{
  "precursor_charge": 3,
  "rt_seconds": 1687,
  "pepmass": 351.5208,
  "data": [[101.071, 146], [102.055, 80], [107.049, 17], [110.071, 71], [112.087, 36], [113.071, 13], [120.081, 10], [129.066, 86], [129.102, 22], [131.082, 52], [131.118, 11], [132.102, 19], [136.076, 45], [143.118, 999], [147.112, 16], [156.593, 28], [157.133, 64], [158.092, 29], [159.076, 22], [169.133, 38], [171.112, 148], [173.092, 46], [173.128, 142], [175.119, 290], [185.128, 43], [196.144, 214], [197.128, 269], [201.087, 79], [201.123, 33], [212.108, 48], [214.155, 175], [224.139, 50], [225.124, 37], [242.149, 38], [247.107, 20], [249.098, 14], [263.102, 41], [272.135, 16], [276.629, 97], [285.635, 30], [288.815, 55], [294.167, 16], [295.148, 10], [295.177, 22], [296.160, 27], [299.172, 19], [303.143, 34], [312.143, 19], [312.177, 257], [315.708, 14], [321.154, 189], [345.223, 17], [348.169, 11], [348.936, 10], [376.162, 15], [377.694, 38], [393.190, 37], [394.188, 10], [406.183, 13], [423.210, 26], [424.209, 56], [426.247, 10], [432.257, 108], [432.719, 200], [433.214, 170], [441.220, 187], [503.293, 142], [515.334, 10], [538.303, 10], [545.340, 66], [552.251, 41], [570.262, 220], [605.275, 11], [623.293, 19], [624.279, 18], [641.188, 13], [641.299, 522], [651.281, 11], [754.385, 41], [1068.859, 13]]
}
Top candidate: GLQIAEEHR [99%]
Calculated monoisotopic mass: 1051.5411 Da | Precursor error: -0.5 ppm | Bond coverage: 7 of 8 | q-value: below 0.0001
What each peak is:
  175.12 y1 +R
  312.18 y2 +H
  156.59 y2 2+
  441.22 y3 +E
  570.26 y4 +E
  285.64 y4 2+
  641.30 y5 +A
  321.15 y5 2+
  754.39 y6 +I
  377.69 y6 2+
  171.11 b2 +GL
  299.17 b3 +Q
  158.09 y1-NH3
  294.17 y2-H2O
  295.15 y2-NH3
  423.21 y3-H2O
  212.11 y3-H2O 2+
  552.25 y4-H2O
  276.63 y4-H2O 2+
  623.29 y5-H2O
  624.28 y5-NH3
  432.72 y7-H2O 2+
  433.21 y7-NH3 2+
  143.12 a2
  157.13 int. IA-CO
  173.09 int. AE-CO
  185.13 int. IA
  201.09 int. AE
  214.16 int. LQ-CO
  242.15 int. LQ
  101.07 Imm-Q
  102.06 Imm-E
  110.07 Imm-H
  112.09 Imm-R-NH3

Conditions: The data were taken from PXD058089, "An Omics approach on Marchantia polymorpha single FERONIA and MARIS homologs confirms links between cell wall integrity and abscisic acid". organism=Marchantia polymorpha. Experimental condition: run type: fraction series; material: thallus with rhizoids; pooled conditions: Tak-1, Tak-2, Mpfer-1, Mpmri-1; extract: strong cation exchange fractionation; fraction: SCX fraction 8. Cleavage enzyme: trypsin. Run on Q Exactive Plus, fragmented with HCD.